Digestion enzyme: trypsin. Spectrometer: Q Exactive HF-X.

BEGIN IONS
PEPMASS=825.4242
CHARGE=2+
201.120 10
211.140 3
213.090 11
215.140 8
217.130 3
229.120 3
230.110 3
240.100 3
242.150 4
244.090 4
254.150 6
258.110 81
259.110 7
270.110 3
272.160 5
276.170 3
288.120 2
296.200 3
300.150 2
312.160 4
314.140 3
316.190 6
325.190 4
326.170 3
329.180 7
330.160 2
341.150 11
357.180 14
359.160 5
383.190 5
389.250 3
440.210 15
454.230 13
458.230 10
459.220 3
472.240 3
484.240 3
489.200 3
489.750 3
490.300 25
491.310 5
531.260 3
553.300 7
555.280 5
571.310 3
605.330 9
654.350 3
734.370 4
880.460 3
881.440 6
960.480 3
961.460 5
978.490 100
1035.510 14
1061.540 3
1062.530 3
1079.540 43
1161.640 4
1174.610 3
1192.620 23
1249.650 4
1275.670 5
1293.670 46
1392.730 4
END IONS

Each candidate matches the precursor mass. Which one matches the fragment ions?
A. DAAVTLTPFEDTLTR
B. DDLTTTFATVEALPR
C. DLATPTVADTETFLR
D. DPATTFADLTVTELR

DAAVTLTPFEDTLTR, listed as A.

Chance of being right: 99%
Peak labels:
int TL	215.140
a3	230.110
b3-18	240.100
int AAV	242.150
int AVT-18	254.150
b3	258.110
int AVT	272.160
y2	276.170
int TLT	316.190
b4	357.180
y3	389.250
b5-18	440.210
b5	458.230
int PFED	489.200
y8^2+	489.750
y4	490.300
y9-18^2+	531.260
b6-18	553.300
b6	571.310
y5	605.330
b7-18	654.350
y6	734.370
y7	881.440
y8-18	960.480
y8-17	961.460
y8	978.490
y9-18	1061.540
y9-17	1062.530
y9	1079.540
y10-18	1174.610
y10	1192.620
y11-18	1275.670
y11	1293.670
y12	1392.730